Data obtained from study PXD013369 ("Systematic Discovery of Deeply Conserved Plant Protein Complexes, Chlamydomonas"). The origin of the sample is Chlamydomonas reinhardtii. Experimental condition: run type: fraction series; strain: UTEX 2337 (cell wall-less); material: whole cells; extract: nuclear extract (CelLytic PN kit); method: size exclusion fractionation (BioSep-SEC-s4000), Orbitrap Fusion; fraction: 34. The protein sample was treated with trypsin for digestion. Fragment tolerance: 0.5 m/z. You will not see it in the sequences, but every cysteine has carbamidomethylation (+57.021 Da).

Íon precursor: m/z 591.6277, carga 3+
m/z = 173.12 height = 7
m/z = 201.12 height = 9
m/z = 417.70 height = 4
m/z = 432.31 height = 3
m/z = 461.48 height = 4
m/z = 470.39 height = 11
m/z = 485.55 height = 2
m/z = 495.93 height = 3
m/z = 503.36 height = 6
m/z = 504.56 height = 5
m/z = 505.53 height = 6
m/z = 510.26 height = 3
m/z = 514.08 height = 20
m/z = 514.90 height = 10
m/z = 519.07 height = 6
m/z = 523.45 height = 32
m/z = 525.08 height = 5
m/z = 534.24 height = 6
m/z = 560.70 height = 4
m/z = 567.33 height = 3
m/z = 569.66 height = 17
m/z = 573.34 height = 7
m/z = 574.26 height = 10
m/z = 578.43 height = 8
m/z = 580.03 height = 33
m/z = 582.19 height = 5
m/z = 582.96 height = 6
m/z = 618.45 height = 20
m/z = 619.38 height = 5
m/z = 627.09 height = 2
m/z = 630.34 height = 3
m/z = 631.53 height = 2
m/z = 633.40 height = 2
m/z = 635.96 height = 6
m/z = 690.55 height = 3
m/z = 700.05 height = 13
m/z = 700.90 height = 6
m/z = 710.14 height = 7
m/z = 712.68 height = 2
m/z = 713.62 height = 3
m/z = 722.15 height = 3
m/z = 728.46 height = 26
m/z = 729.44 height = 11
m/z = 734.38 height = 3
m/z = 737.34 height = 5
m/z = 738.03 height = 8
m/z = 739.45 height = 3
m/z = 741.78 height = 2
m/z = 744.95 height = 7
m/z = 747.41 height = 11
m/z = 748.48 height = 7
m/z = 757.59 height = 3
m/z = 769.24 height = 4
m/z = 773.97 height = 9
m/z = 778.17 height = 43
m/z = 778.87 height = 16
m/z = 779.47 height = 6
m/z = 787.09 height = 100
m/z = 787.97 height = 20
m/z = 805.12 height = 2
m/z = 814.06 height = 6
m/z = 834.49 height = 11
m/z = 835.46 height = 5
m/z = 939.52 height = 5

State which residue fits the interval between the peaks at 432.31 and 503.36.
The gap equals 71.05 and corresponds to alanine (A), which has a residue mass of 71.04.

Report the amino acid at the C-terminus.
Lysine (K).

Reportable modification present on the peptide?
None.

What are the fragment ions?
y(4) at 432.31; y(5) at 503.36; y(6) at 618.45; y(7) at 747.41; y(8) at 834.49; y(10)^2 at 523.45; y(15)^2 at 787.09; b(2) at 201.12; b(7) at 728.46; b(9) at 939.52; b(9)^2 at 470.39; b(10)^2 at 514.08; b(11)^2 at 578.43; b(12)^2 at 635.96; b(15)^2 at 757.59; b(16)^2 at 814.06; y(13)-H2O^2 at 700.05; y(15)-H2O^2 at 778.17; y(6) iso1 at 619.38; y(7) iso1 at 748.48; y(8) iso1 at 835.46

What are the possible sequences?
SIVGHFSPNSEDATALK (very strong)

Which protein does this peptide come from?
Peptidase M24 domain-containing protein (CHLRE_13g604650v5, A8JAW4), residues 85 to 101.

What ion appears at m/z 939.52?
That peak, m/z 939.52, is b(9): the first 9 residues (SIVGHFSPN), charge 1+.

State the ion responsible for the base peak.
Ion: y(15)^2. m/z: 787.09. Corresponds to the last 15 residues (VGHFSPNSEDATALK), charge 2+.